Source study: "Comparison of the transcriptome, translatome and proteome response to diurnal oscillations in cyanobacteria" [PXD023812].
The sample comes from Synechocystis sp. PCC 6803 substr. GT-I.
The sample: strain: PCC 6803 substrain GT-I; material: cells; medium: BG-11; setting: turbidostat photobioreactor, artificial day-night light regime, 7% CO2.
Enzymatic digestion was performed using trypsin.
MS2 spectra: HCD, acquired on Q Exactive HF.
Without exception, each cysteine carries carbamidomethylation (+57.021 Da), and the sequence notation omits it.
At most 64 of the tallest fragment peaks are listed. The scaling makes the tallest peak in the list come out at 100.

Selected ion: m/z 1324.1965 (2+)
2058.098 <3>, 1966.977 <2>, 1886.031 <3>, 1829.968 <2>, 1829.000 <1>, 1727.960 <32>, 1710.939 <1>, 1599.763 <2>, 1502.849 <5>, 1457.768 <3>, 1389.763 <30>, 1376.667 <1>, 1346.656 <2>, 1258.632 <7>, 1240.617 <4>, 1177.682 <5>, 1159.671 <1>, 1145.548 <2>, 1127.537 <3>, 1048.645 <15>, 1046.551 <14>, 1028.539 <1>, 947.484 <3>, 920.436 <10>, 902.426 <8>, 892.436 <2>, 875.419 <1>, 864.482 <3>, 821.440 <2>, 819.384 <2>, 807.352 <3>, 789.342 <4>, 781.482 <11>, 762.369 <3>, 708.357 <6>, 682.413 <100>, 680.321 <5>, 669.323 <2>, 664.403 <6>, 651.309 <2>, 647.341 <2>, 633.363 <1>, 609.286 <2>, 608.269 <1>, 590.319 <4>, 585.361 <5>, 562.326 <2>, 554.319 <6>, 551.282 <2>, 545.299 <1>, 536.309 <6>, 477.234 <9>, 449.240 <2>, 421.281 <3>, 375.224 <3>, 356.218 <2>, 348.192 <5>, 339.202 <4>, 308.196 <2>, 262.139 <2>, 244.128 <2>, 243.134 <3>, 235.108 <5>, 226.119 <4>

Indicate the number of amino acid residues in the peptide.
Length: 25 residues.

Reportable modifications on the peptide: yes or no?
The answer is no.

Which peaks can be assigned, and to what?
226.119 int(PQ), 235.108 b2, 243.134 int(IE), 244.128 y2-H2O, 262.139 y2, 308.196 int(PPL), 339.202 int(PQL), 348.192 b3, 356.218 int(IEL), 375.224 y3, 421.281 int(PPLL), 449.240 a4, 477.234 b4, 536.309 int(PPLLD), 551.282 int(PQLPD), 562.326 a5, 585.361 y5, 590.319 b5, 609.286 int(PDEPGI), 647.341 b6, 664.403 y6-H2O, 680.321 int(PQLPDE), 682.413 y6, 762.369 b7, 781.482 y7, 819.384 b8, 864.482 y16++, 892.436 a9, 902.426 b9-H2O, 920.436 b9, 1048.645 y10, 1127.537 b11-H2O, 1145.548 b11, 1159.671 y11-H2O, 1177.682 y11, 1240.617 b12-H2O, 1258.632 b12, 1389.763 y13, 1502.849 y14, 1599.763 b15, 1710.939 y16-NH3, 1727.960 y16, 1829.000 y17, 1886.031 y18

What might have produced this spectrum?
AYIELGDGTPQLPDEPGIVPPLLDK - 99%